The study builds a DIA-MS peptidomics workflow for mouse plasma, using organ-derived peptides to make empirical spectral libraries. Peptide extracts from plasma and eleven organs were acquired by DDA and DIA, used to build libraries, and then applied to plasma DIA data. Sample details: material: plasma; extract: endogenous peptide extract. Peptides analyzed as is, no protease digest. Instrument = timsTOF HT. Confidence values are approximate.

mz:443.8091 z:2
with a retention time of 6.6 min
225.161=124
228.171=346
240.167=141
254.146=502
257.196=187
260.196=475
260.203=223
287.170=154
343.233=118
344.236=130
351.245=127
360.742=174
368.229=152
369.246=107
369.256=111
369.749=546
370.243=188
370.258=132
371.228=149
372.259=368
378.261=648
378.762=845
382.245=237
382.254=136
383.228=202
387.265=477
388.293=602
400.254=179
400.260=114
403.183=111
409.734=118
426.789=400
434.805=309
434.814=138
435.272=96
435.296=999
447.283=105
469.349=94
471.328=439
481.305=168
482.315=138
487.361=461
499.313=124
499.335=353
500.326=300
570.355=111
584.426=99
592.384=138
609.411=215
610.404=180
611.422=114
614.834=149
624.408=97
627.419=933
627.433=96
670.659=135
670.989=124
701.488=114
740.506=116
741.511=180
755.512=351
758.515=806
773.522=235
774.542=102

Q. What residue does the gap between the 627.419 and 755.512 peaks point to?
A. They sit 128.093 apart, and that matches lysine (K) (residue mass 128.095).

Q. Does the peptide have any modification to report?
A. No reportable modification.

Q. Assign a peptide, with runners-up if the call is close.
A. KGTIVKKL
Estimated confidence: 99%

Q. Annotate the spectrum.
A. {"int(VK)": 228.17, "int(KK)": 257.20, "y2": 260.20, "b3": 287.17, "y6(2+)": 351.25, "b7-H2O(2+)": 369.26, "b7-NH3(2+)": 369.75, "int(GTIV)": 371.23, "a4": 372.26, "b7(2+)": 378.26, "b4-H2O": 382.25, "b4-NH3": 383.23, "y3": 388.29, "b4": 400.25, "precursor-H2O(2+)": 434.81, "precursor-NH3(2+)": 435.30, "y4-H2O": 469.35, "b5-H2O": 481.31, "y4": 487.36, "b6-H2O": 609.41, "b6": 627.42, "y6": 701.49, "y7-H2O": 740.51, "b7": 755.51, "y7": 758.52}

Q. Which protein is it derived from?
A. E3 ubiquitin-protein ligase HECTD3 (Hectd3, Q3U487), residues 287 to 294.

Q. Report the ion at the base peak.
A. Ion: precursor-NH3(2+). m/z: 435.296. Corresponds to the whole peptide after loss of ammonia.

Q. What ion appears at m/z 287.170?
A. m/z 287.170 is labelled b3, which refers to the first 3 residues (KGT), charge 1+.